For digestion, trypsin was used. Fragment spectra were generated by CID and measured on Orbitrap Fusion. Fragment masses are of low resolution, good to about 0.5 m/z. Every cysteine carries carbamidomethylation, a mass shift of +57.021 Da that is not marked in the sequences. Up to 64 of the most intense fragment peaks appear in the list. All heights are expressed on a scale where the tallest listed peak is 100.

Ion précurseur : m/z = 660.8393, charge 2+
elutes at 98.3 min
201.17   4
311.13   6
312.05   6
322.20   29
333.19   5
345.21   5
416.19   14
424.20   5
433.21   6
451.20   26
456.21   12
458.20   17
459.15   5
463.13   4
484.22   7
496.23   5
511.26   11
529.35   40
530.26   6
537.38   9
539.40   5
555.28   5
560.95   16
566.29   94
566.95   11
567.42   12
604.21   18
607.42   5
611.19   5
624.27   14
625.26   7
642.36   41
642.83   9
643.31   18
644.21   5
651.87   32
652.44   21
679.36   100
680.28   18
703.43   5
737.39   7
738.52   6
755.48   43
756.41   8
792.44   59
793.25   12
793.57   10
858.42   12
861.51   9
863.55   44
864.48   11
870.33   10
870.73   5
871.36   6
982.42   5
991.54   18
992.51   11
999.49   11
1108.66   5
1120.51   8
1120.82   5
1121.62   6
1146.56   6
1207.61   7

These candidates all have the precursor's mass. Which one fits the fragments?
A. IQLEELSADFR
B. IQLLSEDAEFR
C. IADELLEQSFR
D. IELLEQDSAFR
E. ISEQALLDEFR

Choice E, ISEQALLDEFR. Matched b and y ions: 6 for A, 9 for B, 8 for C, 6 for D and 20 for E.

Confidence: almost certain, 99%
Labelled peaks: 201.17 -> b2; 322.20 -> y2; 433.21 -> y3-H2O; 451.20 -> y3; 458.20 -> b4; 459.15 -> b4 iso1; 496.23 -> y8^2; 511.26 -> b5-H2O; 529.35 -> b5; 530.26 -> b5 iso1; 560.95 -> y9^2; 566.29 -> y4; 604.21 -> y10^2; 624.27 -> b6-H2O; 642.36 -> b6; 651.87 -> p-H2O^2; 679.36 -> y5; 680.28 -> y5 iso1; 737.39 -> b7-H2O; 755.48 -> b7; 756.41 -> b7 iso1; 792.44 -> y6; 793.25 -> y6 iso1; 863.55 -> y7; 864.48 -> y7 iso1; 870.33 -> b8; 982.42 -> b9-NH3; 991.54 -> y8; 992.51 -> y8 iso1; 999.49 -> b9; 1120.51 -> y9; 1146.56 -> b10; 1207.61 -> y10